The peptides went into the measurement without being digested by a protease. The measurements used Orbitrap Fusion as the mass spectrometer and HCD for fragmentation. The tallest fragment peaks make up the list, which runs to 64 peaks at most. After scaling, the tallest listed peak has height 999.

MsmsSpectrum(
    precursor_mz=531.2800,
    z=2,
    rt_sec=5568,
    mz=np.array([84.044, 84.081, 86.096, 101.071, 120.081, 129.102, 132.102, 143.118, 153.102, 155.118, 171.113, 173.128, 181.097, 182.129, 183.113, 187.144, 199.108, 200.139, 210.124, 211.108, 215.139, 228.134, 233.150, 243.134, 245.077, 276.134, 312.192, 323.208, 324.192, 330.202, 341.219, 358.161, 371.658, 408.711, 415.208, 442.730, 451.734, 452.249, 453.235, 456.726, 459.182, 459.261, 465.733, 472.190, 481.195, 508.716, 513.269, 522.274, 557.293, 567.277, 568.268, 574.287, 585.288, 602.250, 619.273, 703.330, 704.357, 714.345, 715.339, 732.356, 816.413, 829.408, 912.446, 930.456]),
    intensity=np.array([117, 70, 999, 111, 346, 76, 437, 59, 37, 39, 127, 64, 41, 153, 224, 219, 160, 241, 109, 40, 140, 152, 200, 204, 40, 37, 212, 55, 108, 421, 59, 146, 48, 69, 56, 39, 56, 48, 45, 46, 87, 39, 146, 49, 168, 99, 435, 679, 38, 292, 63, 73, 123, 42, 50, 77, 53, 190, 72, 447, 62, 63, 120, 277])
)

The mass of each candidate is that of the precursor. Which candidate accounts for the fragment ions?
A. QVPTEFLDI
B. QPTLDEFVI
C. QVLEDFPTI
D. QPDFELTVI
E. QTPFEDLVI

Option: C; peptide: QVLEDFPTI.

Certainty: very strong
Fragment annotation:
| m/z | ion |
|---|---|
| 132.102 | y1 |
| 233.150 | y2 |
| 330.202 | y3 |
| 228.134 | b2 |
| 341.219 | b3 |
| 585.288 | b5 |
| 732.356 | b6 |
| 829.408 | b7 |
| 930.456 | b8 |
| 215.139 | y2-18 |
| 312.192 | y3-18 |
| 459.261 | y4-18 |
| 574.287 | y5-18 |
| 703.330 | y6-18 |
| 816.413 | y7-18 |
| 210.124 | b2-18 |
| 211.108 | b2-17 |
| 323.208 | b3-18 |
| 324.192 | b3-17 |
| 452.249 | b4-18 |
| 453.235 | b4-17 |
| 567.277 | b5-18 |
| 714.345 | b6-18 |
| 912.446 | b8-18 |
| 101.071 | a1 |
| 200.139 | a2 |
| 557.293 | a5 |
| 704.357 | a6 |
| 522.274 | prec-18^2+ |
| 171.113 | int PT-28 |
| 181.097 | int PT-18 |
| 199.108 | int PT |
| 243.134 | int LE |
| 245.077 | int ED |
| 358.161 | int LED |
| 84.044 | E-18 immonium |
| 86.096 | L/I immonium |
| 120.081 | F immonium |